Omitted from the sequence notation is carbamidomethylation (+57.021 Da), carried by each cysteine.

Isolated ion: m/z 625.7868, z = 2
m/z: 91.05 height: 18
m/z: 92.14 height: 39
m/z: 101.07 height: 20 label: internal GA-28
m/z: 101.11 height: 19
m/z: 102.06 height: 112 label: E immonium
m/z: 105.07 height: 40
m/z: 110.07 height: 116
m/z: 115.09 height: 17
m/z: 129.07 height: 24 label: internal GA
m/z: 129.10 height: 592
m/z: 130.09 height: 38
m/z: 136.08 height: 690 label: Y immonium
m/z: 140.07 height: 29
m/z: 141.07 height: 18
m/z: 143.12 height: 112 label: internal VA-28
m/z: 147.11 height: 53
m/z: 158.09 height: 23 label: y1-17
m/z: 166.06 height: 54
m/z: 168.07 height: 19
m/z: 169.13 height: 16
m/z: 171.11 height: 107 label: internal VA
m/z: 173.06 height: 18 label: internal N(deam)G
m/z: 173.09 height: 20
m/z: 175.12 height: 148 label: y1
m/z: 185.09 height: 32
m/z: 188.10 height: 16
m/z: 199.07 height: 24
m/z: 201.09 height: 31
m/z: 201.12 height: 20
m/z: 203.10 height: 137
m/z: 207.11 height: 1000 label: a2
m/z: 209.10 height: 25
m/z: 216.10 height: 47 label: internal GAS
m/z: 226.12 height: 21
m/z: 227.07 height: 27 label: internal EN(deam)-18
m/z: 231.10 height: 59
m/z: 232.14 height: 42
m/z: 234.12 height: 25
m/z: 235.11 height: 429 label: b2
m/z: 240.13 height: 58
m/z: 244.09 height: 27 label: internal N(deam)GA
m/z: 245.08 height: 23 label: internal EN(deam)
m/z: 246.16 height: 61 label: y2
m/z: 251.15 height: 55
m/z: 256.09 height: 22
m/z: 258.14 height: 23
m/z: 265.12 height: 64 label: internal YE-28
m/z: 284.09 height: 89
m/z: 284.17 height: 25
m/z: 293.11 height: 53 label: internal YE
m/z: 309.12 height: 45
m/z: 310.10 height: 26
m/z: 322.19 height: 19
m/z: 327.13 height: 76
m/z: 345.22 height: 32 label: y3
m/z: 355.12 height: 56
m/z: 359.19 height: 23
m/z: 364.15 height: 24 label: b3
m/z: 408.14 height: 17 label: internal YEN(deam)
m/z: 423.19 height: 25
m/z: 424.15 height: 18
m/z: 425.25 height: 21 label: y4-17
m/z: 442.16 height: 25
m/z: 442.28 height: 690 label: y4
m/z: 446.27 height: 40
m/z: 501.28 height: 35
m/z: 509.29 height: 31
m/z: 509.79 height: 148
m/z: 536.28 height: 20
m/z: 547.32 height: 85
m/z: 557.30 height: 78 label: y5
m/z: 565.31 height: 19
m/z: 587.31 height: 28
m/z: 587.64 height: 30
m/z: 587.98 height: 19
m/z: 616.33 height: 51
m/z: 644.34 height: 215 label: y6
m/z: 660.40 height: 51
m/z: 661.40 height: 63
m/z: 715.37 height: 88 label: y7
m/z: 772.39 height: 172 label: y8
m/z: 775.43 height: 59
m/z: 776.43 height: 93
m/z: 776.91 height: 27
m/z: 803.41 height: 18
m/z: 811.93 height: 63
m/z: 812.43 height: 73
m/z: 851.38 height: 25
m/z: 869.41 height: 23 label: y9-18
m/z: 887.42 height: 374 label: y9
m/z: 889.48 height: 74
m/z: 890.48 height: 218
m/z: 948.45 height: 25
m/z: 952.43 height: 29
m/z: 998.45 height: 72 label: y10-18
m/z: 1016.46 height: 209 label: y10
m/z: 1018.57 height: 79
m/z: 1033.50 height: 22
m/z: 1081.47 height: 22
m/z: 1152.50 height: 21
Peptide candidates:
1) AYEN(deam)GASDPVAR [secure]
Elemental formula: C52H79N15O21; Monoisotopic mass: 1249.5575 Da; Error: +1.2 ppm; Bonds covered: 10 of 11; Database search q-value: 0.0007; Protein match: Aldehyde-alcohol dehydrogenase (Cthe_0423, A3DCI2); Stretches of unproven order: A1-Y2

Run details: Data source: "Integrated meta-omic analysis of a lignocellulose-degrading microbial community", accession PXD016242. Sample conditions: organism: SEM1b microbial consortium (Ruminiclostridium thermocellum, Coprothermobacter proteolyticus, Methanothermobacter thermautotrophicus and others); material: cells from culture; medium: spruce cellulose medium; time: 23 h. Digest: trypsin. Note that the data were acquired on Q Exactive with HCD fragmentation.